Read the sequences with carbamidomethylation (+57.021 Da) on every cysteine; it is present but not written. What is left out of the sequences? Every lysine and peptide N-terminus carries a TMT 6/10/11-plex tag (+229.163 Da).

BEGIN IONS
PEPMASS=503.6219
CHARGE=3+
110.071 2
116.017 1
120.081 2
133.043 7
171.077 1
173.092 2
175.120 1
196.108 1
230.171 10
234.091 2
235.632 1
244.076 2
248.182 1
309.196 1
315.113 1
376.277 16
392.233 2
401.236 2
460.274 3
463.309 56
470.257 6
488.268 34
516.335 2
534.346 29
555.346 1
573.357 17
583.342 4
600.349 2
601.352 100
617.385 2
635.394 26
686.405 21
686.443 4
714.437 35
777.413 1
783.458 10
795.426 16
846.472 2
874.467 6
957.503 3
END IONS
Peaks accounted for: y(1) at 376.277, y(2) at 463.309, y(3) at 534.346, y(4) at 635.394, y(5) at 795.426, b(2) at 401.236, b(3) at 488.268, b(4) at 601.352, b(5) at 714.437, b(6) at 874.467, y(3)-H2O at 516.335, y(4)-H2O at 617.385, y(4)-H2O^2 at 309.196, y(5)-H2O at 777.413, b(3)-H2O at 470.257, b(4)-H2O at 583.342, b(7)-H2O at 957.503, a(3) at 460.274, a(4) at 573.357, a(5) at 686.443, a(6) at 846.472, int TA at 173.092, immonium C(cam) at 133.043, intact tag at 230.171
Putative IDs:
- NGSLICTASK (99%)
Mods: only the fixed ones
Elemental formula: C58[13C]8H115N15[15N]2O20S
Calculated monoisotopic mass: 1507.8434 Da
Share of listed intensity explained: 88%
Backbone bonds with an ion: 8 of 9

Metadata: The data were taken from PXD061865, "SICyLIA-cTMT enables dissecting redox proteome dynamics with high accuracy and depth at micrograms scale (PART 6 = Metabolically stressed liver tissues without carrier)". The material is from Mus musculus. The sample: strain: C57BL/6J background; material: liver; tmt channels: wild type and ob/ob mouse livers. The peptides come from proteins digested with trypsin. Which instrument? Orbitrap Fusion Lumos. The peak lists were processed by MaxQuant, which moves fragments of known charge to their 1+ m/z.